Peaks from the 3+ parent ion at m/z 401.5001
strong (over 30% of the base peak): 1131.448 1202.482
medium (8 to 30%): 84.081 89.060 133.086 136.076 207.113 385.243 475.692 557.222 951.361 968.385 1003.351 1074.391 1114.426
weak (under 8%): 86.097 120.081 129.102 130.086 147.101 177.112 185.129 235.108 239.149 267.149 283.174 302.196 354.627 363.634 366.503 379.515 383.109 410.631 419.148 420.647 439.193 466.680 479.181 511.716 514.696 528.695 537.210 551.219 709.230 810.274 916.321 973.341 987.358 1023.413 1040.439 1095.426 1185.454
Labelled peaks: none made
Match: unidentified
Measured neutral mass: 1201.478 Da

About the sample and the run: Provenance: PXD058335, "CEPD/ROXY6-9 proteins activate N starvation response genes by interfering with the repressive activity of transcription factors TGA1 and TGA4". Sample species: Arabidopsis thaliana. Sample conditions: strain: Col-0; material: root; treatment: biotin 150 µM, 1 h; extract: streptavidin pull-down of biotinylated proteins. Cleavage enzyme: trypsin. What were the spectra measured on? Q Exactive HF. These are deconvoluted peaks, so an ion of higher charge, the precursor included, can appear at its 1+ m/z.